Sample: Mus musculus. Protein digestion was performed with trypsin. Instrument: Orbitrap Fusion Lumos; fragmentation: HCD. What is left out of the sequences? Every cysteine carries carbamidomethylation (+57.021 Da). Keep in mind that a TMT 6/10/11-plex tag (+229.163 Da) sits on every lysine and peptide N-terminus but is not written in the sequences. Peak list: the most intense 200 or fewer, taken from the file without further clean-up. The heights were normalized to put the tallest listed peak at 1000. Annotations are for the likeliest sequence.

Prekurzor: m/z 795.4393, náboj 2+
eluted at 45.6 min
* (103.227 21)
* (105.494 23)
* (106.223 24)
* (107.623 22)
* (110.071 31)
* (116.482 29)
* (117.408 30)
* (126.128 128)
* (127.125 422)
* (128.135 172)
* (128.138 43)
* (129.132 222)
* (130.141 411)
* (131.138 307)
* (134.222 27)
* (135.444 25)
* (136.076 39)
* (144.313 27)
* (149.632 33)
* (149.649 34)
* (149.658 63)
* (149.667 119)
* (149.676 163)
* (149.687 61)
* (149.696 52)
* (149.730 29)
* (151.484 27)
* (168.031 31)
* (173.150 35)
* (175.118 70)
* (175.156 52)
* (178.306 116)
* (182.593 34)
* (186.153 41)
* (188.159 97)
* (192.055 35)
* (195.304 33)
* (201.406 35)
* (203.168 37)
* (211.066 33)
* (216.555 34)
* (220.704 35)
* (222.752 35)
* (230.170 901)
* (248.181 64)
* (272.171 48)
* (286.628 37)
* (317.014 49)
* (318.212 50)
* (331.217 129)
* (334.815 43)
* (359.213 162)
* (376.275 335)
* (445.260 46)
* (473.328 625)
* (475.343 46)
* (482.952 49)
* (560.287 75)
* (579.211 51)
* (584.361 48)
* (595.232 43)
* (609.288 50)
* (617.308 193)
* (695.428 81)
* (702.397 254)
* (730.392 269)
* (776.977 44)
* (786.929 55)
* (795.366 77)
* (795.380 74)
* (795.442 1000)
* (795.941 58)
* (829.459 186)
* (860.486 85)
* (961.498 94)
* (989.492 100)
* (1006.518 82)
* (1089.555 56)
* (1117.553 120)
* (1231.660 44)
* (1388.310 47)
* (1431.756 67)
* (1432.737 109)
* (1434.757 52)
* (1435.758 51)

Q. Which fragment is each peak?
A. 126.128 (reporter), 127.125 (reporter), 128.135 (reporter), 128.138 (reporter), 129.132 (reporter), 130.141 (reporter), 131.138 (reporter), 230.170 (whole tag), 331.217 (a1), 359.213 (b1), 376.275 (y1), 445.260 (a3), 473.328 (y2), 560.287 (b4), 584.361 (y3-NH3), 617.308 (b5), 702.397 (a6), 730.392 (b6), 786.929 (precursor-NH3++), 795.442 (precursor++), 795.941 (precursor++ 13C), 829.459 (b7), 860.486 (y5), 961.498 (a8), 989.492 (b8), 1089.555 (a9), 1117.553 (b9), 1231.660 (y10)

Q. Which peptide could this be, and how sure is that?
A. EGGSGIVCQPK
Certainty: almost certain, 99%